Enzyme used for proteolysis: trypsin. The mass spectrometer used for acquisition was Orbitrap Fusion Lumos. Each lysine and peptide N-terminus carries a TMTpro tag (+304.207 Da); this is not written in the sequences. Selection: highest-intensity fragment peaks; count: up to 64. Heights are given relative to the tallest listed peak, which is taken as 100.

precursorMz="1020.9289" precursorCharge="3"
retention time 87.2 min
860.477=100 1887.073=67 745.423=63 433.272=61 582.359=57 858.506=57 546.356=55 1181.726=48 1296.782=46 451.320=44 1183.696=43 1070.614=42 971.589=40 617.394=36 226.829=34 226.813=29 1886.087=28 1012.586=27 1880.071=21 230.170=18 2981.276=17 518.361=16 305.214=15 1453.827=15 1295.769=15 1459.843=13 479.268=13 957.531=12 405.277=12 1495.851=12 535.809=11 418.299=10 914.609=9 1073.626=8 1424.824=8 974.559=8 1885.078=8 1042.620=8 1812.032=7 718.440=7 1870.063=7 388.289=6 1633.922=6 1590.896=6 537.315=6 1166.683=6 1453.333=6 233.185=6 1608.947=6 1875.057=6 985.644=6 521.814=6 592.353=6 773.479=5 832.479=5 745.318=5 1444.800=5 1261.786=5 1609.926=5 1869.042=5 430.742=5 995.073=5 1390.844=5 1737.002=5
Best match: LQINSNVLQIENELYAPIRPK
Certainty: 99%
Mods: only the fixed ones
Error: +0.7 ppm
Intensity explained: 17%
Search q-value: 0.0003
Precursor neutral mass: 3059.765 Da
Residues whose order the peaks leave open: I3-N4, S5-N6, Q9-I10, E11-N12, L14-Y15, P17-P20
Assignments: cleaved tag at 305.214, b1 at 418.299, y1 at 451.320, a2 at 518.361, b2 at 546.356, b4 at 773.479, y5 at 914.609, b6-NH3 at 957.531, b6 at 974.559, y6 at 985.644, b7 at 1073.626, y8 at 1261.786, y9 at 1390.844, y11 at 1633.922, y13 at 1875.057
Looks chimeric with: QIAENPILLYMK (2+, m/z 1021.11): y2 at 582.359, b3 at 617.394, y3 at 745.423, y4 at 858.506, b5 at 860.477, y5 at 971.589, b7 at 1070.614, y7 at 1181.726, b8 at 1183.696, y8 at 1295.769, b9 at 1296.782, b10 at 1459.843, y10 at 1495.851, b11 at 1590.896